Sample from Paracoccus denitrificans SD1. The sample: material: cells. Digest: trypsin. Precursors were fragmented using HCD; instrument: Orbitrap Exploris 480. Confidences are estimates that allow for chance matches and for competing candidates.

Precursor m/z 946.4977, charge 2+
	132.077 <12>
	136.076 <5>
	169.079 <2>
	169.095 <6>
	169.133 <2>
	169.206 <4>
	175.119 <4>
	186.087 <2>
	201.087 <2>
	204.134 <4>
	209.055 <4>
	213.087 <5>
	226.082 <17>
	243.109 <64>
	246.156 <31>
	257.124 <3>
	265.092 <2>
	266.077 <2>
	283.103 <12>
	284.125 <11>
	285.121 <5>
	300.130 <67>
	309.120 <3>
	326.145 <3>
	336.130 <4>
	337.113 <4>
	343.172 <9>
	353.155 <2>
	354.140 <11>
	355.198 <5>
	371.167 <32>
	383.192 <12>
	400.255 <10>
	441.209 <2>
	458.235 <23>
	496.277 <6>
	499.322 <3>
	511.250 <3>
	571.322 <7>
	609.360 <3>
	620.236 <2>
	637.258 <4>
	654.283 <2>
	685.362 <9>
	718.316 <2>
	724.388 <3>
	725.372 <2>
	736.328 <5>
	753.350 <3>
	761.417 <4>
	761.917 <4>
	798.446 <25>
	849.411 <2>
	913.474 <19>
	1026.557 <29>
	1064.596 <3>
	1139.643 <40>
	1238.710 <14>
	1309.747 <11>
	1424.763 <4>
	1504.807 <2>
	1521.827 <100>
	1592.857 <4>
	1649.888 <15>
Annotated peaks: 175.119: y1, 246.156: y2, 458.235: y4, 571.322: y5, 685.362: y6, 798.446: y7, 913.474: y8, 1026.557: y9, 1139.643: y10, 1238.710: y11, 1309.747: y12, 1424.763: y13, 1521.827: y14, 761.417: y14^2, 1592.857: y15, 1649.888: y16, 243.109: b2, 300.130: b3, 371.167: b4, 654.283: b7, 753.350: b8, 343.172: y3-H2O, 441.209: y4-NH3, 1504.807: y14-NH3, 226.082: b2-NH3, 283.103: b3-NH3, 353.155: b4-H2O, 354.140: b4-NH3, 637.258: b7-NH3, 736.328: b8-NH3, 849.411: b9-NH3, 186.087: int(QG), 213.087: int(PD), 257.124: int(QGA), 284.125: int(APD), 383.192: int(PDAV), 496.277: int(PDAVI), 609.360: int(PDAVIL), 761.917: y14^2 M+1
Ranking:
#1 NQGAPDAVILDLNLPDAR (prob. 0.99)
Mods: none; Molecular formula: C81H134N24O28; Calculated monoisotopic mass: 1890.9799 Da; Bonds covered: 15 of 17; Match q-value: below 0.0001; Protein: Two component transcriptional regulator, LuxR family (Pden_2354, A1B4K0); Organism: Paracoccus denitrificans; Observed mass: 1890.981 Da; Residues whose order the peaks leave open: N1-Q2, P15-D16